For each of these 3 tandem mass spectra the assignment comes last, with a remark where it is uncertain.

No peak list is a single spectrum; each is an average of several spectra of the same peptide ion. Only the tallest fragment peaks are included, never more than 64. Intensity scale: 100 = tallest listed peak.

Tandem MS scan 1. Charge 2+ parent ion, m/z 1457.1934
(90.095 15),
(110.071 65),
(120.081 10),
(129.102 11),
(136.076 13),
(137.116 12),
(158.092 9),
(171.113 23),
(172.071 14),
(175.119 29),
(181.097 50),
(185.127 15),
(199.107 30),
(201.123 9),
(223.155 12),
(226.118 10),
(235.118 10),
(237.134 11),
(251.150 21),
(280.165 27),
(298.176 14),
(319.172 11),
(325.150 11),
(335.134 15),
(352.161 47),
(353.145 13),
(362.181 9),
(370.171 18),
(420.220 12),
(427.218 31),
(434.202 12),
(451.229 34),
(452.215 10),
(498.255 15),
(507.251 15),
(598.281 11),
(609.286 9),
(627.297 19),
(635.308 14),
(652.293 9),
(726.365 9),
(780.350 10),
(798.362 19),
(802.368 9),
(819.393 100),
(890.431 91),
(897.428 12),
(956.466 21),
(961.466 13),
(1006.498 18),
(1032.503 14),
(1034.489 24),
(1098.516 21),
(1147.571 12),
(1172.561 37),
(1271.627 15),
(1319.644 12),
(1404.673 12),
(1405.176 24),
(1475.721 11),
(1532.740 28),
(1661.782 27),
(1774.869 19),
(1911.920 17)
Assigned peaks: 110.071 is immonium H | 120.081 is immonium F | 158.092 is y1-NH3 | 171.113 is internal-PT-CO | 172.071 is b2 | 175.119 is y1 | 181.097 is internal-PT-H2O | 199.107 is internal-PT | 201.123 is internal-TV | 223.155 is internal-HL-CO | 237.134 is internal-VH | 251.150 is internal-HL | 280.165 is internal-PTV-H2O | 298.176 is internal-PTV | 319.172 is y3 | 352.161 is b4-H2O | 353.145 is b4-NH3 | 370.171 is b4 | 420.220 is y4 | 427.218 is internal-PTVE | 451.229 is b5-H2O | 452.215 is b5-NH3 | 498.255 is internal-PTVEA | 507.251 is y5 | 598.281 is b6 | 627.297 is internal-PTVEAE | 635.308 is y7 | 652.293 is b7-NH3 | 780.350 is b8-H2O | 798.362 is b8 | 802.368 is y9-NH3 | 819.393 is y9 | 890.431 is y10 | 897.428 is b9 | 961.466 is y11 | 1006.498 is a10 | 1032.503 is y12 | 1034.489 is b10 | 1147.571 is b11
What it could be:
  GNPTVEAEVHLEGGFVGM[+57.0215]AAAPSGASTGSR, probability 55%
  GNPTVEAEVHLE[+57.0215]GGFVGMAAAPSGASTGSR, probability 40%
Protein match: Enolase (eno, P0A6P9)

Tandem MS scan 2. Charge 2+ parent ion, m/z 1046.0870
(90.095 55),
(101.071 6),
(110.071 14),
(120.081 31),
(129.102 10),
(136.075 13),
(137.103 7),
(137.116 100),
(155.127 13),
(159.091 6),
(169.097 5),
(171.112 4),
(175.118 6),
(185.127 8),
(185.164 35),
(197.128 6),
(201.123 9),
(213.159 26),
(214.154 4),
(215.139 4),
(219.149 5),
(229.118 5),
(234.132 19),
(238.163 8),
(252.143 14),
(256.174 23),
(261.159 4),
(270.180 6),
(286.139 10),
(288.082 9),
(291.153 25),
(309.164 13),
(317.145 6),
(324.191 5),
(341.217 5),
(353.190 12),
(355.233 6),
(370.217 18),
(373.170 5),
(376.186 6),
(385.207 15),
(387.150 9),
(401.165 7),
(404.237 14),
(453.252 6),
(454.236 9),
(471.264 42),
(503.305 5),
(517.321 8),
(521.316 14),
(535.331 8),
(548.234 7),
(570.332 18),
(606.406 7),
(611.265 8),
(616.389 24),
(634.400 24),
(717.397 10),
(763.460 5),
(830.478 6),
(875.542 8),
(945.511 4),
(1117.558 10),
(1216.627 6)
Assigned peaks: 101.071 is immonium Q | 120.081 is immonium F | 137.116 is y1-H2O | 155.127 is y1 | 171.112 is internal-LG | 185.164 is a2 | 201.123 is internal-VT | 213.159 is b2 | 229.118 is internal-DL | 238.163 is y2-H2O | 252.143 is internal-DK[+8.0142] | 256.174 is y2 | 261.159 is internal-LF | 270.180 is b3 | 286.139 is internal-LGD | 288.082 is internal-GDD | 309.164 is internal-GDK[+8.0142] | 317.145 is internal-TNT | 341.217 is internal-QLV | 353.190 is y3-NH3 | 355.233 is internal-IQL | 370.217 is y3 | 376.186 is internal-DLF | 385.207 is b4 | 387.150 is internal-VGDD | 401.165 is internal-GDDL | 453.252 is y4-H2O | 454.236 is y4-NH3 | 471.264 is y4 | 503.305 is b5-H2O | 521.316 is b5 | 570.332 is y5 | 606.406 is a6 | 616.389 is b6-H2O | 634.400 is b6 | 717.397 is y6 | 830.478 is y7 | 875.542 is b8 | 945.511 is y8 | 1117.558 is y10 | 1216.627 is y11
What it could be:
  VLGDK[+8.0142]IQLVGDDLFVTNTK[+8.0142], probability 99%
Theoretical neutral mass: 2090.1594 Da | Protein match: Enolase (eno, P0A6P9)

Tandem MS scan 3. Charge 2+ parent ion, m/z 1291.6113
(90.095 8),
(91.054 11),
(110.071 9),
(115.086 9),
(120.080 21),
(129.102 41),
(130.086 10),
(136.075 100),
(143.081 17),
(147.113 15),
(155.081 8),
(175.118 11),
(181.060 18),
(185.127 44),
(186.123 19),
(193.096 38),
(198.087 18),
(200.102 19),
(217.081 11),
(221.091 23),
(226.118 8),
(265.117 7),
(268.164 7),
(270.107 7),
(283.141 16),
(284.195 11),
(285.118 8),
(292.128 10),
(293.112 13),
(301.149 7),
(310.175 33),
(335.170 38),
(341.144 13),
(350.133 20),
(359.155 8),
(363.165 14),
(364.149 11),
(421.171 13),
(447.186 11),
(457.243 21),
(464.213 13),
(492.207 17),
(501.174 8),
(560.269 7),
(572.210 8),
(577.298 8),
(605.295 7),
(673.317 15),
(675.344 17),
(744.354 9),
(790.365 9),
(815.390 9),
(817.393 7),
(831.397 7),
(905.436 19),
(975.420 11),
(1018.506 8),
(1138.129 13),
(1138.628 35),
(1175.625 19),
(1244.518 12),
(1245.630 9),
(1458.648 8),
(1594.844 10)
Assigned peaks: 115.086 is a2 | 120.080 is immonium F | 129.102 is y1-H2O | 130.086 is y1-NH3 | 136.075 is immonium Y | 143.081 is b2 | 147.113 is y1 | 200.102 is b3 | 292.128 is internal-AGY | 301.149 is internal-GKD | 310.175 is y2 | 335.170 is a4 | 350.133 is internal-GYE | 359.155 is internal-AASE | 363.165 is b4 | 364.149 is internal-SEF | 421.171 is internal-AGYE | 457.243 is y3 | 464.213 is a5 | 492.207 is b5 | 577.298 is a6 | 605.295 is b6 | 673.317 is y5 | 744.354 is y6 | 815.390 is y7 | 905.436 is b9 | 975.420 is y8
What it could be:
  AAGYELGKDITLA[+42.0470]M[+15.9949]DC[+57.0215]AASEFYK, probability 99%
Theoretical neutral mass: 2581.2080 Da | Protein match: Enolase (eno, P0A6P9)

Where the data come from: Organism of origin: Escherichia coli. The method of fragmentation was HCD.